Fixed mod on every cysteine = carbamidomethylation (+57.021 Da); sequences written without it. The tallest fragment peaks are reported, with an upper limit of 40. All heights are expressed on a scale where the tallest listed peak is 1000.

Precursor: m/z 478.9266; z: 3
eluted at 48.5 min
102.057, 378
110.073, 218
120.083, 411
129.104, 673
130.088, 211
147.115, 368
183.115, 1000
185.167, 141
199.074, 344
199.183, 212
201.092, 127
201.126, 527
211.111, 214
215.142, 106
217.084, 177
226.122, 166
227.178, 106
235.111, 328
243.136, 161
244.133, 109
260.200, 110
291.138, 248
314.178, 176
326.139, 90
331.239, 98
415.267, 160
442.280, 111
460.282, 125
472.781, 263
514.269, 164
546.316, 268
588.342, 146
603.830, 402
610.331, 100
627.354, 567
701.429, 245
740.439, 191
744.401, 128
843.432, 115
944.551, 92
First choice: EVDFDKLQEAIK
Confidence: confident
Mods: none | Formula: C64H103N15O22 | Theoretical neutral mass: 1433.7402 Da | Share of listed intensity explained: 53% | Bonds covered: 10 of 11 | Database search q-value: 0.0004 | Species: Carnobacterium divergens | Precursor neutral mass: 1433.758 Da | Order taken from the database: E1-V2
Assigned peaks:
129.10,y(1)-H2O
201.13,a(2)
120.08,imm. F
603.83,y(10)++
102.06,a(1)
147.12,y(1)
546.32,y(9)++
472.78,y(8)++
701.43,y(6)
211.11,b(2)-H2O
130.09,y(1)-NH3
314.18,internal EAI
415.27,y(7)++
588.34,y(5)
201.09,internal EA
460.28,y(4)
260.20,y(2)
244.13,internal DK
331.24,y(3)
944.55,y(8)
326.14,b(3)-H2O

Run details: Sample details: material: bacterial cells; medium: meat simulation medium; time: exponential growth phase. Digestion enzyme: trypsin. The fragmentation method was HCD, and the measurements were made on Q Exactive HF-X.